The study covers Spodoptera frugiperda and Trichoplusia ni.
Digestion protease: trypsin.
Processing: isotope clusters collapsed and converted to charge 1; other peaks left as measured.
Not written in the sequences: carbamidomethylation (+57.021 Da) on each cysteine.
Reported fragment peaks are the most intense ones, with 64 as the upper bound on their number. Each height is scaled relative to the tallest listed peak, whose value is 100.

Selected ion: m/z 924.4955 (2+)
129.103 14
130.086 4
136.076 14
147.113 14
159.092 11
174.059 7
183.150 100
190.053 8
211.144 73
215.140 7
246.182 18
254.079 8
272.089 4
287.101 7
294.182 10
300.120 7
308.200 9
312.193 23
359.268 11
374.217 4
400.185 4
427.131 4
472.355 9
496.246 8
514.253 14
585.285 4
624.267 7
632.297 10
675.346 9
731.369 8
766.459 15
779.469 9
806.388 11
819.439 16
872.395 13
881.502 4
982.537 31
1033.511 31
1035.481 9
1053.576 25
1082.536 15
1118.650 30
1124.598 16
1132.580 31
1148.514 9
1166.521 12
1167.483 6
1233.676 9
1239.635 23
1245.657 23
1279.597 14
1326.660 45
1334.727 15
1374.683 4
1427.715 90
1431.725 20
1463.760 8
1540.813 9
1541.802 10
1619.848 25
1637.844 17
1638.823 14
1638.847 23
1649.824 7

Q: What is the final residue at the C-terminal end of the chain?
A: Lysine, written K.

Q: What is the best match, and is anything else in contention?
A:
  PLPLTSDAATDYMLIVK [almost certain, 99%]

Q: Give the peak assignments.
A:
147.113: y1
246.182: y2
359.268: y3
472.355: y4
766.459: y6
982.537: y8
1053.576: y9
1124.598: y10
1239.635: y11
1326.660: y12
1427.715: y13
1540.813: y14
1637.844: y15
819.439: y15^2
211.144: b2
308.200: b3
1082.536: b11
129.103: y1-18
130.086: y1-17
1619.848: y15-18
183.150: a2
215.140: int. LT
294.182: int. PLT-18
312.193: int. PLT
514.253: int. PLTSD
136.076: immonium Y
1638.847: y15+i

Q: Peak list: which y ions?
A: y1, y2, y3, y4, y6, y8, y9, y10, y11, y12, y13, y14 and y15.